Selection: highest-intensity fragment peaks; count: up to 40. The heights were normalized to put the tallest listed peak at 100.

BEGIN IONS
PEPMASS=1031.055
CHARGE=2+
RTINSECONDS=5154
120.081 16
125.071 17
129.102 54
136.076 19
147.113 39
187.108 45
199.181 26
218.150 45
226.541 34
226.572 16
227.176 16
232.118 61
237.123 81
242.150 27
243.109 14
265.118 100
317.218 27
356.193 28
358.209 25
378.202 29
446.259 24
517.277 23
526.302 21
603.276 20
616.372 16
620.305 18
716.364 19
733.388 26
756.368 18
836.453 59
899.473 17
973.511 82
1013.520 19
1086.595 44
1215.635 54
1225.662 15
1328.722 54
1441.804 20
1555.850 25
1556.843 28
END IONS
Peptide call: TYLQNLLEIHGYAVEVAK, probability 99%
Chemical formula: C95H149N23O28
Calculated monoisotopic mass: 2060.0942 Da
Bonds covered: 14 of 17
Organism: Fervidobacterium pennivorans
Neutral mass: 2060.095 Da
Annotation: [(129.102, "y1-H2O"), (136.076, "imm Y"), (147.113, "y1"), (199.181, "internal-LL-CO"), (218.150, "y2"), (227.176, "internal-LL"), (237.123, "a2"), (242.150, "internal-LQ"), (243.109, "internal-QN"), (265.118, "b2"), (317.218, "y3"), (356.193, "internal-LQN"), (378.202, "b3"), (446.259, "y4"), (603.276, "b5-NH3"), (616.372, "y6"), (620.305, "b5"), (716.364, "b6-NH3"), (733.388, "b6"), (836.453, "y8"), (973.511, "y9"), (1086.595, "y10"), (1215.635, "y11"), (1225.662, "b10"), (1328.722, "y12"), (1441.804, "y13"), (1555.850, "y14"), (1556.843, "y14 iso1")]

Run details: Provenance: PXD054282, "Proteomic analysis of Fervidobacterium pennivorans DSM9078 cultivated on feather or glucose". Sample: Fervidobacterium pennivorans DSM 9078. Cleaved with trypsin. Mass spectrometer used: Orbitrap Exploris 480.